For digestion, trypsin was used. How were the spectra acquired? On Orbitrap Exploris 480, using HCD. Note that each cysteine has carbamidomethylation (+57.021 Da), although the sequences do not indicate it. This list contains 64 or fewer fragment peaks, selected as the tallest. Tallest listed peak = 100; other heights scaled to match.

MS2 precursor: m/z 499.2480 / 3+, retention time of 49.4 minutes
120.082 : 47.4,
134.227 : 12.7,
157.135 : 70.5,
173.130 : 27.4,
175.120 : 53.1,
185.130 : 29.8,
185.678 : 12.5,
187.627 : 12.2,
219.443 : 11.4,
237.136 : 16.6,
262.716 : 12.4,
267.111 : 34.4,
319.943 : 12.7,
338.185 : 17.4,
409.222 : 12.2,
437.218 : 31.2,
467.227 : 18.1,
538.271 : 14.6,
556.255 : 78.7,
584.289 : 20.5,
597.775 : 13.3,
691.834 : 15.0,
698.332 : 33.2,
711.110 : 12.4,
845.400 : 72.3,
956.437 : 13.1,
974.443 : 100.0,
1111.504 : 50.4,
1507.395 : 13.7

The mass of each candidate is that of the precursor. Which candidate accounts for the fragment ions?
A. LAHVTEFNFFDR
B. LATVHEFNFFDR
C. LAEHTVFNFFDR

The answer is B, LATVHEFNFFDR.

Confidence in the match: high, 99%
Marked peaks: 175.120 is y(1), 437.218 is y(3), 584.289 is y(4), 698.332 is y(5), 845.400 is y(6), 974.443 is y(7), 1111.504 is y(8), 556.255 is y(8)^2, 691.834 is y(11)^2, 185.130 is b(2), 956.437 is y(7)-H2O, 157.135 is a(2), 237.136 is int(VH), 267.111 is int(HE), 338.185 is int(TVH), 409.222 is int(ATVH), 467.227 is int(TVHE), 120.082 is immonium F